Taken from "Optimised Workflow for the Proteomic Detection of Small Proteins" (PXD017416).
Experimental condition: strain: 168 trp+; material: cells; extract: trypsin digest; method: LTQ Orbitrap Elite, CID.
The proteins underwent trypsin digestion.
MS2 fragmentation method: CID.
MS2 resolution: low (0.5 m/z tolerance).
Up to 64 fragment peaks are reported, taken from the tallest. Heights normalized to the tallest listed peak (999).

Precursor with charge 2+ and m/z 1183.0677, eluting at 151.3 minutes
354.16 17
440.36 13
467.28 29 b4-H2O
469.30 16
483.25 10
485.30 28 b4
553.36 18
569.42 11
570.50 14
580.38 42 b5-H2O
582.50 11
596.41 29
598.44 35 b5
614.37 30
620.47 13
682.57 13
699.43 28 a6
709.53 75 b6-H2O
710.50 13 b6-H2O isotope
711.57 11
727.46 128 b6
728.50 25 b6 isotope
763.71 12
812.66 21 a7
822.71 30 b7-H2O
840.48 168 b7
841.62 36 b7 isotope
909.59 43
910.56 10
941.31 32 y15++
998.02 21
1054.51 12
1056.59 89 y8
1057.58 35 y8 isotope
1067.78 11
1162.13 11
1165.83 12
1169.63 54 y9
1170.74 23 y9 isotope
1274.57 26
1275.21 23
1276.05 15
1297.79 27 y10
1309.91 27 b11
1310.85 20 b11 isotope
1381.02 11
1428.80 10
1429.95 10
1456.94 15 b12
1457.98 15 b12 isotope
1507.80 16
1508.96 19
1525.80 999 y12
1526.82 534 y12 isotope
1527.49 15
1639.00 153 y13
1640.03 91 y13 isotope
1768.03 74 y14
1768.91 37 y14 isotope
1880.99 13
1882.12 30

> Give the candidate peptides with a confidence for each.
EEILLEIPMQIFC[Carbamidomethyl]ESEQEK, probability 99%

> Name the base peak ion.
The ion observed at m/z 1525.80 is y12. It represents the last 12 residues (PMQIFCESEQEK), charge 1+.

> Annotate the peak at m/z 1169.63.
m/z 1169.63 = y9; the last 9 residues (IFCESEQEK), charge 1+.

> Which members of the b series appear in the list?
b4, b5, b6, b7, b11 and b12.